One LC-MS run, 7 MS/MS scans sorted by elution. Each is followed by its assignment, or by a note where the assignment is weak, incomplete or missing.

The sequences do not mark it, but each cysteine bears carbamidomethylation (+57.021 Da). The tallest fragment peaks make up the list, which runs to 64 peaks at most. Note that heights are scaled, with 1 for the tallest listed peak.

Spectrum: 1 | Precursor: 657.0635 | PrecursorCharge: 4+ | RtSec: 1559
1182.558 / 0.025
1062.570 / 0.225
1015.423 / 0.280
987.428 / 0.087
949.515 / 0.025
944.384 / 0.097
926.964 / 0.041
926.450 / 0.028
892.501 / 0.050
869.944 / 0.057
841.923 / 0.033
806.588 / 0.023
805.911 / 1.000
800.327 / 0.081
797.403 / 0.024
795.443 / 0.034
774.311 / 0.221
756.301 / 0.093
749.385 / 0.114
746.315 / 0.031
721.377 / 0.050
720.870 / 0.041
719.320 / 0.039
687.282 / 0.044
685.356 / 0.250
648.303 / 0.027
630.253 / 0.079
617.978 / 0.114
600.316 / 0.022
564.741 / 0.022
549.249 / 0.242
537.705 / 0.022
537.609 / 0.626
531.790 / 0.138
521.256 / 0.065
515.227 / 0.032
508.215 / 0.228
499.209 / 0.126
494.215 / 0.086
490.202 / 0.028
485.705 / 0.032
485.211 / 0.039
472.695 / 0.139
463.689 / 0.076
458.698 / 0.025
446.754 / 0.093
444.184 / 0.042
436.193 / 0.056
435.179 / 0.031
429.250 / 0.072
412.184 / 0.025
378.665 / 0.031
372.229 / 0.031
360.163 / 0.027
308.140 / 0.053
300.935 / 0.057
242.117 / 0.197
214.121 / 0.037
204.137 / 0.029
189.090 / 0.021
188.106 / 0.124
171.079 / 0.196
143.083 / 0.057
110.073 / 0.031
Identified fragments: no ion series assigned
Proposed sequence: none found
Precursor neutral mass: 2624.225 Da

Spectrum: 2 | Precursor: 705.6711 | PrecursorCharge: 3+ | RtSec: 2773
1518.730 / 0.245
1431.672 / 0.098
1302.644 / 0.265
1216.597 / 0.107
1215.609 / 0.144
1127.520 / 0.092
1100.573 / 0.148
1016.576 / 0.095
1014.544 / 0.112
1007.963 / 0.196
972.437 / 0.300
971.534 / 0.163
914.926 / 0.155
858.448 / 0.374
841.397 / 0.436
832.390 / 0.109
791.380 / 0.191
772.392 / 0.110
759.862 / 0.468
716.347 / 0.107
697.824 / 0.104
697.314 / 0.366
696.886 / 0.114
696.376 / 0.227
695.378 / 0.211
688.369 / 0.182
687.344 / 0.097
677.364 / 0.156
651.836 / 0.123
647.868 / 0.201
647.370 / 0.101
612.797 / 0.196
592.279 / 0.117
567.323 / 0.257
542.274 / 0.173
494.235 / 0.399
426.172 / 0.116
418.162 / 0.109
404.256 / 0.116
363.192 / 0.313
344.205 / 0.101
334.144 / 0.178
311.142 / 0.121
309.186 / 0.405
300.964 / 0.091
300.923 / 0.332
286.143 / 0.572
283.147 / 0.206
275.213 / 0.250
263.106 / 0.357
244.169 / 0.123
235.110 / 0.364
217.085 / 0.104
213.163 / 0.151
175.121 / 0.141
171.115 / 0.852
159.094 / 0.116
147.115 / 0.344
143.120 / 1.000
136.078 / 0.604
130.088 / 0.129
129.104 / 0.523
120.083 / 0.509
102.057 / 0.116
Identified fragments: 147.115 [y1 +K], 275.213 [y2 +K], 404.256 [y3 +E], 567.323 [y4 +Y], 695.378 [y5 +Q], 858.448 [y6 +Y], 971.534 [y7 +L], 1100.573 [y8 +E], 1215.609 [y9 +D], 1302.644 [y10 +S], 1431.672 [y11 +E], 716.347 [y11^2], 1518.730 [y12 +S], 759.862 [y12^2], 841.397 [y13^2 +Y], 914.926 [y14^2 +F], 972.437 [y15^2 +D], 1007.963 [y16^2 +A], 171.115 [b2 +VA], 286.143 [b3 +D], 129.104 [y1-H2O], 130.088 [y1-NH3], 677.364 [y5-H2O], 542.274 [y8-NH3^2], 832.390 [y13-H2O^2], 143.120 [a2], 217.085 [int(SE)], 235.110 [int(DF-CO)], 263.106 [int(DF)], 283.147 [int(FY-CO)], 311.142 [int(FY)], 334.144 [int(ADF)], 426.172 [int(DFY)], 102.057 [imm(E)], 120.083 [imm(F)], 136.078 [imm(Y)], 696.376 [y5 isotope]
Proposed sequence: VADFYSESDELYQYEKK selected as M+1
Conf.: secure
Modified residues: none
Cleavages seen: 16 of 16
Precursor neutral mass: 2113.991 Da (M+1 peak)
Order not shown by the fragments: none

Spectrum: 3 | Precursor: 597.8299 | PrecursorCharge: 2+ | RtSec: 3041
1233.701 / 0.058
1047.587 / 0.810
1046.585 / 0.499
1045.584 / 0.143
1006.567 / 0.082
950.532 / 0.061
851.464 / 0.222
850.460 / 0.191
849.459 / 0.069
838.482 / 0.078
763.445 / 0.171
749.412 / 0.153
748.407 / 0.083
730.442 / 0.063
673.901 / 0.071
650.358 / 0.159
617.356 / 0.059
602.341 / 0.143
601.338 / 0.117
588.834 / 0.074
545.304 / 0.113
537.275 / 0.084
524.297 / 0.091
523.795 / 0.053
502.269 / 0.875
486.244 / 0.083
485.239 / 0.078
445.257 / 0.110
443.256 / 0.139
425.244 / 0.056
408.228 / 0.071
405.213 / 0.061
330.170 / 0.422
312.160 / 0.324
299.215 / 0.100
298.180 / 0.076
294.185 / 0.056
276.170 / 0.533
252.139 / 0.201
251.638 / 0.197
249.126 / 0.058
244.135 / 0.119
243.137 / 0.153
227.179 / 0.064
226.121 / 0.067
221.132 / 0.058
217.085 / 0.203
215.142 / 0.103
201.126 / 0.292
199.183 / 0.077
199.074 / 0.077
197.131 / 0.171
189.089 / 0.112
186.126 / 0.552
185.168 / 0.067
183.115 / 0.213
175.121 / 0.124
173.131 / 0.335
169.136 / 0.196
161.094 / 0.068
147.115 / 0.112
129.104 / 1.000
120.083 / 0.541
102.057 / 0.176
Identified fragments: 147.115 [y1 +K], 294.185 [y2 +F], 408.228 [y3 +N], 537.275 [y4 +E], 650.358 [y5 +I], 763.445 [y6 +L], 1006.567 [y8 +DK], 189.089 [b2 +ST], 129.104 [y1-H2O], 545.304 [y9-H2O^2], 161.094 [a2], 102.057 [imm(E)], 120.083 [imm(F)]
Proposed sequence: STDKLIENFK
Conf.: probable
Modified residues: none
Cleavages seen: 7 of 9
Precursor neutral mass: 1193.645 Da
Order not shown by the fragments: S1-T2, D3-K4

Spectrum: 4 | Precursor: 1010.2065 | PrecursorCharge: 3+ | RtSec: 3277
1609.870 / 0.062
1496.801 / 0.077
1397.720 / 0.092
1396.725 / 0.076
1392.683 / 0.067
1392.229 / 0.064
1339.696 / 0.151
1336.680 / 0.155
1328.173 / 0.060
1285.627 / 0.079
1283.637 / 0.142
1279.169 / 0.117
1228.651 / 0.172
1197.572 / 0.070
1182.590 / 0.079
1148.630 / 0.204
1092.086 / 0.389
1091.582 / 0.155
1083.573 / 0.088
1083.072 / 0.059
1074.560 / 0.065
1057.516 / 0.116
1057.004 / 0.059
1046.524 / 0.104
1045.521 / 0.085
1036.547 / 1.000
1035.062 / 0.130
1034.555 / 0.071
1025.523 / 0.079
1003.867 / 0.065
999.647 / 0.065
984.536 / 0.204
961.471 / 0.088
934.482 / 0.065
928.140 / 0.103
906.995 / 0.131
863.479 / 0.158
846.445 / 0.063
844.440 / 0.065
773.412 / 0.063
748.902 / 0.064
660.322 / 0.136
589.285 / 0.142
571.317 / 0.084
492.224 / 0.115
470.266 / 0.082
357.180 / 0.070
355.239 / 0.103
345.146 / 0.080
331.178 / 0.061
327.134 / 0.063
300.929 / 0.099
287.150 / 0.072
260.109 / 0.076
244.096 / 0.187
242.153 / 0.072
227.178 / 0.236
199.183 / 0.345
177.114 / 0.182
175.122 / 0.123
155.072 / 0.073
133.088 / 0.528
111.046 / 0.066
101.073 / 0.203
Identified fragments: 175.122 [y1 +R], 492.224 [y4 +MAD], 589.285 [y5 +P], 660.322 [y6 +A], 773.412 [y7 +I], 1045.521 [y10 +NSA], 1182.590 [y11 +H], 1283.637 [y12 +T], 1396.725 [y13 +I], 1034.555 [y20^2], 1148.630 [y22^2 +IN(deam)], 1228.651 [y23^2 +C], 1279.169 [y24^2 +T], 1336.680 [y25^2 +D], 227.178 [b2 +LL], 355.239 [b3 +Q], 470.266 [b4 +D], 571.317 [b5 +T], 844.440 [b7 +CI], 1092.086 [b20^2], 1083.072 [y21-H2O^2], 1328.173 [y25-NH3^2], 1083.573 [b20-NH3^2], 199.183 [a2], 1003.867 [prec-NH3^3], 327.134 [int(QDT-H2O)], 345.146 [int(QDT)], 357.180 [int(LQD)], 101.073 [imm(Q)], 1035.062 [y20^2 isotope], 1046.524 [y10 isotope], 1397.720 [y13 isotope]
Proposed sequence: LLQDTCIN(deam)TGTTVIVITHNSAIAPMADR selected as M+2
Conf.: favoured
Other candidates: LLQDTCINTGTTVIVITHNSAIAPMADR selected as M+3 [outside chance]
A deamidated peptide is hard to tell from a heavier isotope of the unmodified one.
Precursor neutral mass: 3027.598 Da (M+2 peak)

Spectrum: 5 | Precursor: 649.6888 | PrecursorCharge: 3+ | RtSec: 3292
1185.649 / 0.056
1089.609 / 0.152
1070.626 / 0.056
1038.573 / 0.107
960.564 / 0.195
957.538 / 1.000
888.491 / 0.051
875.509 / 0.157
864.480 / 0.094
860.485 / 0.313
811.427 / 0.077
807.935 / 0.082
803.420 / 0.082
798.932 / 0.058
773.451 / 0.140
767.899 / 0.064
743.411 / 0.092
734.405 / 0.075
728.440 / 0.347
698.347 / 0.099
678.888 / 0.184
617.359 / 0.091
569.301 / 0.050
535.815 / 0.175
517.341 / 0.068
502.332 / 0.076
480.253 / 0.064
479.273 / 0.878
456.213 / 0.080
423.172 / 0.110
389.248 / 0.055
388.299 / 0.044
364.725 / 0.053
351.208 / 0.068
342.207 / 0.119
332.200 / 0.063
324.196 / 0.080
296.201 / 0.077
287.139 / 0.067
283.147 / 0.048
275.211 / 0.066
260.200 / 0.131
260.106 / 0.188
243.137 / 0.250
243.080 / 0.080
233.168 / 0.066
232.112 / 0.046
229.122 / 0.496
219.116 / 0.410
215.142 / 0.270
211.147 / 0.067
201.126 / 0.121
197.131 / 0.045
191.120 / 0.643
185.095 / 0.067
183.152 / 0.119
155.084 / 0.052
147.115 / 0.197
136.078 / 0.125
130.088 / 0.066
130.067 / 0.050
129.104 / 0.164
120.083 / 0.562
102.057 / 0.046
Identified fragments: 147.115 [y1 +K], 275.211 [y2 +K], 388.299 [y3 +L], 517.341 [y4 +E], 960.564 [y8], 1089.609 [y9 +E], 678.888 [y12^2 +GPI], 743.411 [y13^2 +E], 807.935 [y14^2 +E], 864.480 [y15^2 +L], 219.116 [b2 +AF], 332.200 [b3 +L], 129.104 [y1-H2O], 130.088 [y1-NH3], 734.405 [y13-H2O^2], 798.932 [y14-H2O^2], 191.120 [a2], 102.057 [imm(E)], 120.083 [imm(F)]
Proposed sequence: AFLEEGPIEGSWIELKK selected as M+1
Conf.: secure
Modified residues: none
Cleavages seen: 10 of 16
Precursor neutral mass: 1946.045 Da (M+1 peak)
Order not shown by the fragments: A1-F2, G6-I8, G10-I13

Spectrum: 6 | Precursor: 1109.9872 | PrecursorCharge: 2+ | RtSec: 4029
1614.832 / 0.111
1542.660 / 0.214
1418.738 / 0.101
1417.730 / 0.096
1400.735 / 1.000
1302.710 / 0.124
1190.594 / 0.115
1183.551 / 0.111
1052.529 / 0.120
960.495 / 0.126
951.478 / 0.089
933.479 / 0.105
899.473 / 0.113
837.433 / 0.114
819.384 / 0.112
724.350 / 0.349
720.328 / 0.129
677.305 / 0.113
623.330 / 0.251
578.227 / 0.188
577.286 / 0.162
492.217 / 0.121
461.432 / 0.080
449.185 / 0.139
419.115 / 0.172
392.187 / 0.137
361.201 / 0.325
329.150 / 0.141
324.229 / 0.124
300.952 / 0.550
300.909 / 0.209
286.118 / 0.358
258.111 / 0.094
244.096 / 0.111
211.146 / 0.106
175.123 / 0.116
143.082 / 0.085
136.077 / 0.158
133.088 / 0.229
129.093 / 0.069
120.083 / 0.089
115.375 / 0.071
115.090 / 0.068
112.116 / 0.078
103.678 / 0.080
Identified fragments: 175.123 [y1 +R], 361.201 [y2 +W], 577.286 [y4 +TD], 724.350 [y5 +F], 837.433 [y6 +I], 951.478 [y7 +N], 1052.529 [y8 +T], 1542.660 [y12], 286.118 [b3 +(carb)-ANG], 449.185 [b4 +Y], 578.227 [b5 +E], 677.305 [b6 +V], 933.479 [y7-H2O], 392.187 [int(YEV)], 120.083 [imm(F)], 136.077 [imm(Y)]
Proposed sequence: (carb)-ANGYEVDDEMTNIFTDWR
Conf.: probable
Modified residues: carbamylation on the N-terminus
Cleavages seen: 11 of 17
Precursor neutral mass: 2217.960 Da
Order not shown by the fragments: A1-G3, D7-M10, T15-D16

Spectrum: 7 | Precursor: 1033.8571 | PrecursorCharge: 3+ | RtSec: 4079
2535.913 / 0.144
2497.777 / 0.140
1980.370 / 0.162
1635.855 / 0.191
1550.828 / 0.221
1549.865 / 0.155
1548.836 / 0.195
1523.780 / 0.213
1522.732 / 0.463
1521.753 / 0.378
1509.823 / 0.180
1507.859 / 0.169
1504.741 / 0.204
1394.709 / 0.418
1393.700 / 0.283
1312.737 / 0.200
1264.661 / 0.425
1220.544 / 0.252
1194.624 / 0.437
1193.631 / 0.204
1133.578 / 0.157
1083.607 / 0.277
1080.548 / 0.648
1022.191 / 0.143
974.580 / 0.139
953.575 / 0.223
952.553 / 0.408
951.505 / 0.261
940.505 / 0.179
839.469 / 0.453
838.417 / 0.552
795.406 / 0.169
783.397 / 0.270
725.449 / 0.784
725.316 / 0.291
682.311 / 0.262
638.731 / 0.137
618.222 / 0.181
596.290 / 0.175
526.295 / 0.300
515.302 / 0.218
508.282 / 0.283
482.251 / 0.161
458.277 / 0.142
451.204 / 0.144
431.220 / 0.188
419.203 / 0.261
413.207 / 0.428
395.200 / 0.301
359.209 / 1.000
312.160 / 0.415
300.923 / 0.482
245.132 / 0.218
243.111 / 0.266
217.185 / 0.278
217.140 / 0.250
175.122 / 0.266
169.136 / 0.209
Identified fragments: 175.122 [y1 +R], 359.209 [y3 +PS], 458.277 [y4 +V], 515.302 [y5 +G], 725.449 [y7 +PL], 839.469 [y8 +N], 952.553 [y9 +L], 1083.607 [y10 +M], 1507.859 [y14], 245.132 [b2 +IM], 217.140 [a2], 312.160 [int(PVD)], 413.207 [int(TPVD)]
Proposed sequence: IMPEEDM(ox)PFLPDGTPVDIMLNPLGVPSR selected as M+3
Conf.: uncertain
Other candidates: IMPEEDMPYLPDGTPVDIMLNPLGVPSR selected as M+3 [outside chance]; IM(ox)PEEDMPFLPDGTPVDIMLNPLGVPSR selected as M+3 [outside chance]
Precursor neutral mass: 3098.549 Da (M+3 peak)

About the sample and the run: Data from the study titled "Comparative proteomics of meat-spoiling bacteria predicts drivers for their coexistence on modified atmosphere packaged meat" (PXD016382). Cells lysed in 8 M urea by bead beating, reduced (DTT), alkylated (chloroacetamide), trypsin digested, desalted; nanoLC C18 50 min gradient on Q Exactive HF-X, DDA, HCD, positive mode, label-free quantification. The sample: material: bacterial cells; medium: meat simulation medium; time: exponential growth phase. Peptides were generated by digestion with trypsin. The fragmentation method was HCD, and the measurements were made on Q Exactive HF-X.